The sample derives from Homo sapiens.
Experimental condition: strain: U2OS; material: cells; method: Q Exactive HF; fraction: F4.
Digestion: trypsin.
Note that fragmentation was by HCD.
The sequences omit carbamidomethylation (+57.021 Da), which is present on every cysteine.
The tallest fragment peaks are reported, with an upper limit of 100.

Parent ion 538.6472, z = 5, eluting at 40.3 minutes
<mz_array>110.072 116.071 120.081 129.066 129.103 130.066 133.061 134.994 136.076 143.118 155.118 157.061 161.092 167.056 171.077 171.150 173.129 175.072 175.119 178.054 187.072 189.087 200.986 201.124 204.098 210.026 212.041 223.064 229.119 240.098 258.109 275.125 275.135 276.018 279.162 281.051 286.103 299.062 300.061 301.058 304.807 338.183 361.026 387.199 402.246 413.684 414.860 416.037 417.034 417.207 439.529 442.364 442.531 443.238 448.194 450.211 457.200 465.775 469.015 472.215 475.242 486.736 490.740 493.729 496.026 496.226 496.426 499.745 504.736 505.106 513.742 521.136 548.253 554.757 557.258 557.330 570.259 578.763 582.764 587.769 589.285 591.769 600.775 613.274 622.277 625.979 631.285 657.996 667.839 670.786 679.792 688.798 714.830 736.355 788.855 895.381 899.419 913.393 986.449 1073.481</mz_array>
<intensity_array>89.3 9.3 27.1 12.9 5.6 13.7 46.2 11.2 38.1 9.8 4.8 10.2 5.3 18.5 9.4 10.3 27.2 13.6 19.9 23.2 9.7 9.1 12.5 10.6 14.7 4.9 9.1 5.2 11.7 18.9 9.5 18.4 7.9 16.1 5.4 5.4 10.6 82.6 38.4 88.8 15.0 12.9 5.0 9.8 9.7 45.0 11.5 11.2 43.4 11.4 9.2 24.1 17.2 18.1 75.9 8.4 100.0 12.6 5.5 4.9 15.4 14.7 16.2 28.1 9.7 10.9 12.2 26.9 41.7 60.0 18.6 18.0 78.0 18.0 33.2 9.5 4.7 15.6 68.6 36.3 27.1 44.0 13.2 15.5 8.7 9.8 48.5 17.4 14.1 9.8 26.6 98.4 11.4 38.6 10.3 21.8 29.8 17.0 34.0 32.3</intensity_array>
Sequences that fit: {"HHLHDADSISSIDSTSSYFNHYR": "99%"}
PTMs: none | Precursor error: +1.6 ppm | Explained intensity: 55% | Bonds covered: 17 of 22 | Protein: Phospholipase D1 (PLD1, Q13393) | Position in protein: 569-591 | Protein's organism: Homo sapiens | Neutral mass: 2688.200 Da | Order not shown by the fragments: L3-D7
Peak identities: Imm-H at 110.072; Imm-F at 120.081; Imm-Y at 136.076; internal SS-H2O at 157.061; internal ST-CO at 161.092; internal ST-H2O at 171.077; internal SI-CO at 173.129; internal SS at 175.072; y1 at 175.119; internal DA at 187.072; internal ST at 189.087; internal SI at 201.124; internal ID at 229.119; b2 at 275.125; y2 at 338.183; b7^2 at 413.684; b8-H2O^2 at 448.194; y6^2 at 450.211; b8^2 at 457.200; y3 at 475.242; y7^2 at 493.729; b9-H2O^2 at 504.736; b9^2 at 513.742; b10-H2O^2 at 548.253; b10^2 at 557.258; y9-H2O^2 at 578.763; y9^2 at 587.769; y4 at 589.285; b11-H2O^2 at 591.769; b11^2 at 600.775; y10^2 at 631.285; y11-H2O^2 at 679.792; y11^2 at 688.798; b13^2 at 714.830; y5 at 736.355; y13^2 at 788.855; b8-H2O at 895.381; y6 at 899.419; b8 at 913.393; y7 at 986.449; y8 at 1073.481